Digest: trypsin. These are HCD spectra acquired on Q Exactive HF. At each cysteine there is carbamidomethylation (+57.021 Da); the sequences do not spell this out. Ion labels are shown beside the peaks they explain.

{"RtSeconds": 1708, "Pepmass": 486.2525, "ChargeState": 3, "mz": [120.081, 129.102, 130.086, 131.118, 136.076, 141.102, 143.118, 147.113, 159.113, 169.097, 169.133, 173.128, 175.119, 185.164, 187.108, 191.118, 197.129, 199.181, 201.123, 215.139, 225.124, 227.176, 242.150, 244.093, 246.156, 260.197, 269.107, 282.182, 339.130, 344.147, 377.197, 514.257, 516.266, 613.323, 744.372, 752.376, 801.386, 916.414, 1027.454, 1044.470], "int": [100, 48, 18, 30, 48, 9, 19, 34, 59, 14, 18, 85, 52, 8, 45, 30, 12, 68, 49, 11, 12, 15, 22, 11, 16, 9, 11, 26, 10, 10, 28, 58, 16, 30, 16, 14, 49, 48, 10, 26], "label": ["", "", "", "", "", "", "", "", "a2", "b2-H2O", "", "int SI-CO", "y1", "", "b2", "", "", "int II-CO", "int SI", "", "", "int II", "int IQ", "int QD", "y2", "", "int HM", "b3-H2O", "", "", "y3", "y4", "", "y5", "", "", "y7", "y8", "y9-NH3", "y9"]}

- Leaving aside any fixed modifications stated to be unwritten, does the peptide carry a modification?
  No, none.

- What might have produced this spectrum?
  - VSIIQDGMVHMAR 99%

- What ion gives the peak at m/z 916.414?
  Ion y8 is the peak at m/z 916.414: the last 8 residues (DGMVHMAR), charge 1+.

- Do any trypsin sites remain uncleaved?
  Zero missed sites.

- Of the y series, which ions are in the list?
  y1, y2, y3, y4, y5, y7, y8 and y9.